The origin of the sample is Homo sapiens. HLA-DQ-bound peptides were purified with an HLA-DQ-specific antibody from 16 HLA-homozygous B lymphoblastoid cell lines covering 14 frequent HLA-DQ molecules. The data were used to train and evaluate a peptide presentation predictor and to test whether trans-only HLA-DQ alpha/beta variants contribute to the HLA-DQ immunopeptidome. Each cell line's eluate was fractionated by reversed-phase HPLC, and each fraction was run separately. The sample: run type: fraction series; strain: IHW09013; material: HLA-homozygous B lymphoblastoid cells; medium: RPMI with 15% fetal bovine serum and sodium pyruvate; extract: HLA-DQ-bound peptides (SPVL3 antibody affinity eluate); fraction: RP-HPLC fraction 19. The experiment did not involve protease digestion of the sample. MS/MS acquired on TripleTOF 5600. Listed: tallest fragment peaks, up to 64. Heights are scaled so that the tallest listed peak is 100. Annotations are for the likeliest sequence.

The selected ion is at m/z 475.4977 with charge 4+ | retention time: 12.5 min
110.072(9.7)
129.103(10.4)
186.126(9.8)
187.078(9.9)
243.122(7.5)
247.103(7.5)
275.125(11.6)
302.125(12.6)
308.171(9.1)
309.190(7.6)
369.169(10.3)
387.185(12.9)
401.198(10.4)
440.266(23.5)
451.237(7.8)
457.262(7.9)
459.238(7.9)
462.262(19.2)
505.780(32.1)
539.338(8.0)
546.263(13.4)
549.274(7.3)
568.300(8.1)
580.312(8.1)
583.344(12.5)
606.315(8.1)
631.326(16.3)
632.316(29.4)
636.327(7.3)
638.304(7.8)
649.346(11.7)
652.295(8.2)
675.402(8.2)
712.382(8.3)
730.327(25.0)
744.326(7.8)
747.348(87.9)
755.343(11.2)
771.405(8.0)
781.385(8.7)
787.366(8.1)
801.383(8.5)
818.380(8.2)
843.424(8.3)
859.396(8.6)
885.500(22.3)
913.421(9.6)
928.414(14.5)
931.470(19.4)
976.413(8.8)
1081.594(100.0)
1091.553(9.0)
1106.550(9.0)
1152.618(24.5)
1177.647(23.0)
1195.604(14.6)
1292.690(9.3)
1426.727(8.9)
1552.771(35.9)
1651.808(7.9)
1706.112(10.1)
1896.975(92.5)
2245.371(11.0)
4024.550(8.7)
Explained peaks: y4 (440.266) | y5 +V (539.338) | y8++ +PRM (462.262) | y9++ +S (505.780) | y10 +A (1081.594) | y11 +A (1152.618) | b5 (632.316) | b6 +D (747.348) | b7 +A (818.380) | b9 +AS (976.413) | y11-NH3++ (568.300) | b6-NH3 (730.327) | b7-NH3 (801.383) | b11-H2O++ (606.315)
Best match: VRFDNDAASPRMVPRAP
Est. probability: 90%
Theoretical neutral mass: 1897.9581 Da | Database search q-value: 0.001 | From protein: HLA class I histocompatibility antigen, alpha chain E (HLA-E, P13747) | Protein positions: 55-71 | Organism: Homo sapiens | Observed mass: 1897.962 Da